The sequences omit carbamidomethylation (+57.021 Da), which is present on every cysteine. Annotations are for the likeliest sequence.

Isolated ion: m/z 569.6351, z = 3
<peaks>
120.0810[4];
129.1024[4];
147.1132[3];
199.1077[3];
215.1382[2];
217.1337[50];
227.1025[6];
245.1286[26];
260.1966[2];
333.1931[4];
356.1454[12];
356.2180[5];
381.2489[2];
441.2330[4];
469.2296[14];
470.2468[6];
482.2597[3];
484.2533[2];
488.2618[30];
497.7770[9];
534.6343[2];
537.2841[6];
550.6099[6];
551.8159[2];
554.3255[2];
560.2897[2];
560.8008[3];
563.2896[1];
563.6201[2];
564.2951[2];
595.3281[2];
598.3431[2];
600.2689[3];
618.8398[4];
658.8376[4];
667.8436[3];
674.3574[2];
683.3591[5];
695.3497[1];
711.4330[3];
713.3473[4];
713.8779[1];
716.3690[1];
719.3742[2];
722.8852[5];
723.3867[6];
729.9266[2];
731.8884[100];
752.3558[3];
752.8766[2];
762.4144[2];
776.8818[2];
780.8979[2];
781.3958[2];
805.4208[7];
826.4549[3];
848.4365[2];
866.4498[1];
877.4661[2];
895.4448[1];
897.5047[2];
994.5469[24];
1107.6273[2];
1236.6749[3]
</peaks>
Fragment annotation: 147.11 (y(1) +K); 333.19 (y(2) +W); 470.25 (y(3) +H); 598.34 (y(4) +K); 711.43 (y(5) +L); 356.22 (y(5)²⁺); 826.45 (y(6) +D); 897.50 (y(7) +A); 994.55 (y(8) +P); 497.78 (y(8)²⁺); 1107.63 (y(9) +L); 554.33 (y(9)²⁺); 1236.67 (y(10) +E); 618.84 (y(10)²⁺); 683.36 (y(11)²⁺ +E); 731.89 (y(12)²⁺ +P); 488.26 (y(12)³⁺); 805.42 (y(13)²⁺ +F); 537.28 (y(13)³⁺); 245.13 (b(2) +PF); 600.27 (b(5) +PEE); 713.35 (b(6) +L); 780.90 (b(13)²⁺); 129.10 (y(1)-H2O); 674.36 (y(11)-H2O²⁺); 722.89 (y(12)-H2O²⁺); 723.39 (y(12)-NH3²⁺); 695.35 (b(6)-H2O); 217.13 (a(2)); 199.11 (PE-CO internal); 227.10 (PE internal); 356.15 (PEE internal); 469.23 (PEEL internal); 120.08 (imm. F); 781.40 (b(13)²⁺ M+1)
Peptide call: PFPEELPADLKHWK
Conf.: 0.99
Mods: none
Mass error: +0.4 ppm
Backbone bonds with an ion: 13 of 13
Measured neutral mass: 1705.883 Da
Order not fixed by the main ion series: none

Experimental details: Conditions of this sample: run type: standard. These are HCD spectra. No biological sample was used; the peptides were synthesised.